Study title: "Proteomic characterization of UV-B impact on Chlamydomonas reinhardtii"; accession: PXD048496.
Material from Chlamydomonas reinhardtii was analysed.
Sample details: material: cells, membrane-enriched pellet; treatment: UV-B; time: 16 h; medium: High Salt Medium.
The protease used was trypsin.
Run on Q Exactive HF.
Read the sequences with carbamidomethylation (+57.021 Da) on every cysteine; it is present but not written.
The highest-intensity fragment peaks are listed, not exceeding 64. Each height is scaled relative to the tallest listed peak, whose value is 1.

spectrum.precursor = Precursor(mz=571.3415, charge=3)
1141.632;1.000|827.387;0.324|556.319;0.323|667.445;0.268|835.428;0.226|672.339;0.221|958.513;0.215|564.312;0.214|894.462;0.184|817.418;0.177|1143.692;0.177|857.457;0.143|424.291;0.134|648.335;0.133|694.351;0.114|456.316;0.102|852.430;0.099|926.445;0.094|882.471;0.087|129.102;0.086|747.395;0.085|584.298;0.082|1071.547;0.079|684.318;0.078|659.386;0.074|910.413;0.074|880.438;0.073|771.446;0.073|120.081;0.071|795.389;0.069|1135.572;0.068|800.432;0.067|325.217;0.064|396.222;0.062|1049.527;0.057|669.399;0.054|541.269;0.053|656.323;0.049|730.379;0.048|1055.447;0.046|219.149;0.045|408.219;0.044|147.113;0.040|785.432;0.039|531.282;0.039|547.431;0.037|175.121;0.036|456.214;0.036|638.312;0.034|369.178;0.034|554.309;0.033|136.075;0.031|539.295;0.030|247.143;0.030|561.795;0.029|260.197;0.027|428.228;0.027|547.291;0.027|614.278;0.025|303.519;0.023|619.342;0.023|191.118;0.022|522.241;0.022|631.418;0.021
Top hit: unidentified